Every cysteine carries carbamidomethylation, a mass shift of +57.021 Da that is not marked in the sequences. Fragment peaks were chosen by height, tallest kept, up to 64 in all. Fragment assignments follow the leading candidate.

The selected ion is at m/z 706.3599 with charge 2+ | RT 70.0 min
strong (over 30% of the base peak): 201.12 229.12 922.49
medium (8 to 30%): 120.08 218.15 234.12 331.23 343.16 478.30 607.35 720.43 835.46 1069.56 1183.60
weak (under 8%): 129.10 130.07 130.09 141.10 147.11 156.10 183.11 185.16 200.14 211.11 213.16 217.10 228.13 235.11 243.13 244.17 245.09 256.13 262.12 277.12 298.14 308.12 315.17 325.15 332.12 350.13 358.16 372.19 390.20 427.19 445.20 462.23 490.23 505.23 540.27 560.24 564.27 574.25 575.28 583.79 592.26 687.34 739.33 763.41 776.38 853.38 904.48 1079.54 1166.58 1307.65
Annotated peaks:
a2: 201.12
y8: 922.49
b2: 229.12
b3: 343.16
int NF-CO: 234.12
y9: 1069.56
y7: 835.46
y4: 478.30
y2: 218.15
y10: 1183.60
immonium F: 120.08
y3: 331.23
y5: 607.35
y6: 720.43
y1: 147.11
y10-NH3: 1166.58
int NF: 262.12
int SDLE: 445.20
y1-H2O: 129.10
b4: 490.23
int LN: 228.13
int LEF: 390.20
y1-NH3: 130.09
b3-H2O: 325.15
int FS-H2O: 217.10
int LE: 243.13
int DLE: 358.16
int DLEF: 505.23
a4: 462.23
b5-NH3: 560.24
y8-H2O: 904.48
y2-H2O: 200.14
int FSD-H2O: 332.12
int FSD: 350.13
int EF: 277.12
int FS: 235.11
a3: 315.17
y10-NH3 2+: 583.79
b2-H2O: 211.11
int LEF-H2O: 372.19
Suggested sequence: DLNFSDLEFLAK, 99%
Mods: none | Bonds covered: 10 of 11 | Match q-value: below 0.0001 | From protein: Uncharacterized protein (GPY51_18325, A0A6L9JPH8) | Location: 249-260 | Measured neutral mass: 1410.705 Da

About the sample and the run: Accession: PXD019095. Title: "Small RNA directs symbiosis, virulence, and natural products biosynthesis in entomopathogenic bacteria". Taxon: Photorhabdus laumondii. Proteolytic enzyme: trypsin. Measured on Q Exactive.